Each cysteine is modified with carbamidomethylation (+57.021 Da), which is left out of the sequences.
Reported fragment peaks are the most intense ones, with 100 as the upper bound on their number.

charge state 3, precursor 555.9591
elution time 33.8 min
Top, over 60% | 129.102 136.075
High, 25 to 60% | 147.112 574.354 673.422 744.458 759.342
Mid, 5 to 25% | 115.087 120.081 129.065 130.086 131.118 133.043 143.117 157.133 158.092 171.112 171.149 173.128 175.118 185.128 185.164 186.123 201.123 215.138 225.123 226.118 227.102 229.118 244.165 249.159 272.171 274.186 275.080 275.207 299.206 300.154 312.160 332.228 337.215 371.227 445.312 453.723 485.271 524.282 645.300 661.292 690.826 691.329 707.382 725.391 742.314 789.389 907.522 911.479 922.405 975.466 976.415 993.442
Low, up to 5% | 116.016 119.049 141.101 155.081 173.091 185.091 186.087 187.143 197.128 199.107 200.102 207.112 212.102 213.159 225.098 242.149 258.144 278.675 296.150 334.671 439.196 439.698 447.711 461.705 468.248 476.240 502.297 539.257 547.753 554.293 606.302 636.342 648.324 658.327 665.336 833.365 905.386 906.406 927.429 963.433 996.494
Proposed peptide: KIENCNYAVELGKK, 0.99
Mods: only the fixed ones; Chemical formula: C72H120N20O23S; Monoisotopic mass: 1664.8556 Da; Error: -0.1 ppm; Explained intensity: 59%; Cleavages seen: 11 of 13; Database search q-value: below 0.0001; Taxon: Sparus aurata; Precursor neutral mass: 1664.855 Da
Interpreted peaks: y1-H2O (129.102), y1-NH3 (130.086), immonium C(cam) (133.043), immonium Y (136.075), int AV-CO (143.117), y1 (147.112), int AV (171.112), int GK (186.123), int VE-CO (201.123), int VE (229.118), int NC (275.080), y2 (275.207), y5-H2O 2+ (278.675), int LGK (299.206), int AVE (300.154), y3 (332.228), y6 2+ (337.215), b3 (371.227), y4 (445.312), b7 2+ (461.705), b4-NH3 (468.248), b4 (485.271), y5 (574.354), b5 (645.300), y11 2+ (648.324), y6 (673.422), b6-NH3 (742.314), y7 (744.458), b6 (759.342), b7-NH3 (905.386), y8 (907.522), b7 (922.405), b8-NH3 (976.415), b8 (993.442)

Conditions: Sample species: Sparus aurata. Sample conditions: material: skin mucus; treatment: hypoxia. The sample was digested using trypsin. Instrument for these spectra: Q Exactive.